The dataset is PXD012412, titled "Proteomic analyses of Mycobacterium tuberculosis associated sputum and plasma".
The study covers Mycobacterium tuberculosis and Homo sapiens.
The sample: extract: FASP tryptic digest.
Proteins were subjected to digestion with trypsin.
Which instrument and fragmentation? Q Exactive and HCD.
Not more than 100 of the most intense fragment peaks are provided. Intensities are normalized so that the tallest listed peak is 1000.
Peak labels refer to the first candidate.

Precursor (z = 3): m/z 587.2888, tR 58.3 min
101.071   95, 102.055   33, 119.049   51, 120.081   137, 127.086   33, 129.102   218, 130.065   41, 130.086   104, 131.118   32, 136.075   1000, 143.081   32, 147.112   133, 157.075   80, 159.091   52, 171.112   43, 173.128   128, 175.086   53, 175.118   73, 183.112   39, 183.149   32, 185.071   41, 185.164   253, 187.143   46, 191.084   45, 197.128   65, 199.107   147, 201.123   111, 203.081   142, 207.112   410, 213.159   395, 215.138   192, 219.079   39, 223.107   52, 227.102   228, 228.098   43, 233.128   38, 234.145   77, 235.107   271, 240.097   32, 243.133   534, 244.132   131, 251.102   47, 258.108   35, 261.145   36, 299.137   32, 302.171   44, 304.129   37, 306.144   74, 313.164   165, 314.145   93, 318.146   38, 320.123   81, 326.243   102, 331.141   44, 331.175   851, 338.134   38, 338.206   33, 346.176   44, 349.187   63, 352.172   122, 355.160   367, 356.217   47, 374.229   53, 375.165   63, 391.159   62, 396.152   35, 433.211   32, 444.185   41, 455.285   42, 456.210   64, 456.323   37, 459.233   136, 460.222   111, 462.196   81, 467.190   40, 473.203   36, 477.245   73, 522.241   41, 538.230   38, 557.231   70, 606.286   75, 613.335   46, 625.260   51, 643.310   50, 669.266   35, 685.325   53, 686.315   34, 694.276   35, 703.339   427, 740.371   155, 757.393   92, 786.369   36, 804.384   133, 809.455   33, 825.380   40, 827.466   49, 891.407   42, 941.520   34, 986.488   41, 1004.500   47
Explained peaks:
* 147.112 = y1
* 349.187 = y2
* 477.245 = y3
* 606.286 = y4
* 703.339 = y5
* 352.172 = y5++
* 804.384 = y6
* 459.233 = y7++
* 1004.500 = y8
* 235.107 = b2
* 306.144 = b3
* 129.102 = y1-H2O
* 130.086 = y1-NH3
* 331.175 = y2-H2O
* 460.222 = y3-NH3
* 685.325 = y5-H2O
* 686.315 = y5-NH3
* 786.369 = y6-H2O
* 986.488 = y8-H2O
* 375.165 = b4-H2O
* 462.196 = b5-H2O
* 625.260 = b6-H2O
* 825.380 = b8-H2O
* 207.112 = a2
* 302.171 = internal SLT
* 320.123 = internal SSY-H2O
* 338.134 = internal SSY
* 355.160 = internal PEQ
* 456.210 = internal TPEQ
* 557.231 = internal PEQW(ox)
* 101.071 = immonium Q
* 102.055 = immonium E
* 136.075 = immonium Y
* 159.091 = immonium W
Sequences that fit:
1. YAASSYLSLTPEQW(ox)K | high, 90%
Modified residues: oxidation on W14
Chemical formula: C81H118N18O26
Monoisotopic mass: 1758.8465 Da
Share of listed intensity explained: 51%